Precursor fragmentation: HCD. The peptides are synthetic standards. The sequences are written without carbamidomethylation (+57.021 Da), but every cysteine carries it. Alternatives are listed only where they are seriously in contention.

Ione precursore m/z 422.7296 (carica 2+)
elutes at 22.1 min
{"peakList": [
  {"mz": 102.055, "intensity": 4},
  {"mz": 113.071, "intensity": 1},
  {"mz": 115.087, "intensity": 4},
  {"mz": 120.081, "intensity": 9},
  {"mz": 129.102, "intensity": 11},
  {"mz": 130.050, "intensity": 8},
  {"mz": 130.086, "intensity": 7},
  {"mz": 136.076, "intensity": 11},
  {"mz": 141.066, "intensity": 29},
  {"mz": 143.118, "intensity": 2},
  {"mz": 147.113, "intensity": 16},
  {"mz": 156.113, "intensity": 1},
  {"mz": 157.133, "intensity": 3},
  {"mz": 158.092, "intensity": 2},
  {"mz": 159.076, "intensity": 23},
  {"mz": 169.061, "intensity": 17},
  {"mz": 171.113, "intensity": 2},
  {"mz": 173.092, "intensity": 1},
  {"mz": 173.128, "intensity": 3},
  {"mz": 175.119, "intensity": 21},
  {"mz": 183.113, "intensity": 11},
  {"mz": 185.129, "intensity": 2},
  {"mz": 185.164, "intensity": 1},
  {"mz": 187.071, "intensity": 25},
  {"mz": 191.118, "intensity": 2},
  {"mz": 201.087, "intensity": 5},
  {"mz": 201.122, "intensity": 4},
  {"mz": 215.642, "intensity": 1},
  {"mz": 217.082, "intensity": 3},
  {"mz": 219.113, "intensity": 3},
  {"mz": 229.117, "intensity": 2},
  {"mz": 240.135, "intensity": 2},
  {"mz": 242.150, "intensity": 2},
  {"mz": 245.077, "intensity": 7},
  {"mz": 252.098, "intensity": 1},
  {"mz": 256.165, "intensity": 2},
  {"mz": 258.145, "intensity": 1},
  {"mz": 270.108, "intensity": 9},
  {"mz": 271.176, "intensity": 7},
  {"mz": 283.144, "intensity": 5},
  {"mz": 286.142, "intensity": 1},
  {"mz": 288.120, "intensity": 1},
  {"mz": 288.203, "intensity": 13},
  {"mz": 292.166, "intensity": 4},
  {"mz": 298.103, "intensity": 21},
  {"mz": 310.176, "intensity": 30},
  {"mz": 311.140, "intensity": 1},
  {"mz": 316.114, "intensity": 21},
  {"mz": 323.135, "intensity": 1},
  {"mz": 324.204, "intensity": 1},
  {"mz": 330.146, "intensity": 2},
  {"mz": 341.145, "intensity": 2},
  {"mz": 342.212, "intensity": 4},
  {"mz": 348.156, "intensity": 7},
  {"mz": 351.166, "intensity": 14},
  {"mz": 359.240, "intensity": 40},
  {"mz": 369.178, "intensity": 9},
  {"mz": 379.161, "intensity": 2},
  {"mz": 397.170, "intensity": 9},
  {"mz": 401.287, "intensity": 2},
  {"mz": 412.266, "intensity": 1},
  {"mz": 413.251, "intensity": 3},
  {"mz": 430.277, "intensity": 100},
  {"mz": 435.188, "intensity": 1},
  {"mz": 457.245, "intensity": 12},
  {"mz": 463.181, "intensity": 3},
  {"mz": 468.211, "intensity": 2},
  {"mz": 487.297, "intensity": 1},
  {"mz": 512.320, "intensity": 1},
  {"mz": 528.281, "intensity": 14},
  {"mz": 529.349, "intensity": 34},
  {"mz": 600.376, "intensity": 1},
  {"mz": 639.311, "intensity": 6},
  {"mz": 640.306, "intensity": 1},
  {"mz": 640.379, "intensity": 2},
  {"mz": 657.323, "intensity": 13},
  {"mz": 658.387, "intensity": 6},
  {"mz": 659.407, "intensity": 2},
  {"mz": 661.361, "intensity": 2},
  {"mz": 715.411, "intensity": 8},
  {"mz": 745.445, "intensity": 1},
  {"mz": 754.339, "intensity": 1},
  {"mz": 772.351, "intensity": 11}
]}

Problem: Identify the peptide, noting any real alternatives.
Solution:
- EGEVAALR, firm

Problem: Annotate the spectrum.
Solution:
ion	m/z
a1	102.055
int VA-CO	143.118
int AL-CO	157.133
y1-NH3	158.092
a2	159.076
b2-H2O	169.061
int VA	171.113
y1	175.119
int AL	185.129
b2	187.071
int EV-CO	201.122
y4^2	215.642
int EV	229.117
int VAA	242.150
int AAL	256.165
y2-NH3	271.176
int GEV	286.142
a3	288.120
y2	288.203
b3-H2O	298.103
b3	316.114
y3-NH3	342.212
y3	359.240
b4-H2O	397.170
y4-H2O	412.266
y4-NH3	413.251
y4	430.277
b5-H2O	468.211
y5-NH3	512.320
y5	529.349
y6-H2O	640.379
y6	658.387
y7	715.411

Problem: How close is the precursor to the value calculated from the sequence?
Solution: Using the theoretical m/z of 422.7298, one obtains an error of -0.5 ppm.

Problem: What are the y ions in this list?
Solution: y1, y2, y3, y4, y5, y6 and y7.

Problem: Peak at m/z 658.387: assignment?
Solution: Peak at m/z 658.387, assigned y6: the last 6 residues (EVAALR), charge 1+.

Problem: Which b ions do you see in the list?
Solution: b2 and b3.